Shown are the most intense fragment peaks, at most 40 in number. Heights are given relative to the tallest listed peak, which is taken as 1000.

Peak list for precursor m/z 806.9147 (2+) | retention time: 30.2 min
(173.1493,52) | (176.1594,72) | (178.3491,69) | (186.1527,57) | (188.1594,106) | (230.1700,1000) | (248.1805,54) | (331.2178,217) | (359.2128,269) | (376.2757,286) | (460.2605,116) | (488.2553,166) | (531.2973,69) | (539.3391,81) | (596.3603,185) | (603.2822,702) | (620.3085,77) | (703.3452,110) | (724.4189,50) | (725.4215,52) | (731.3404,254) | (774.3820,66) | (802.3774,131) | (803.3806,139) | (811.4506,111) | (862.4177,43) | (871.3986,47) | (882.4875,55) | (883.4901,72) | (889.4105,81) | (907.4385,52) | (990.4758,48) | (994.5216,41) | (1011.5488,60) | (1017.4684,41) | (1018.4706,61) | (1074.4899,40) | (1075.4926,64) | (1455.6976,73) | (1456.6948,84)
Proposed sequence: [TMT6plex]-EEDQASQGYK[TMT6plex]
ID confidence: near certain, 99%
Formula: C63[13C]8H111N15[15N]2O25; Calculated monoisotopic mass: 1611.8146 Da; Matched intensity: 75%; Bond coverage: 9 of 9; Neutral mass: 1611.815 Da
Annotated peaks: 376.2757 is y1, 539.3391 is y2, 596.3603 is y3, 724.4189 is y4, 811.4506 is y5, 882.4875 is y6, 359.2128 is b1, 488.2553 is b2, 603.2822 is b3, 731.3404 is b4, 802.3774 is b5, 889.4105 is b6, 1017.4684 is b7, 1074.4899 is b8, 871.3986 is b6-H2O, 331.2178 is a1, 460.2605 is a2, 703.3452 is a4, 774.3820 is a5, 230.1700 is whole tag

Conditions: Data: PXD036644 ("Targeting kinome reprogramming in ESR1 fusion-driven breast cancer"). The study's record names Homo sapiens and Mus musculus. Sample conditions: material: patient-derived xenograft tumor; clinical group: ER-positive breast cancer; fraction: 05. Protease for the digest: trypsin. The mass spectrometer used was LTQ Orbitrap, with HCD as the fragmentation method.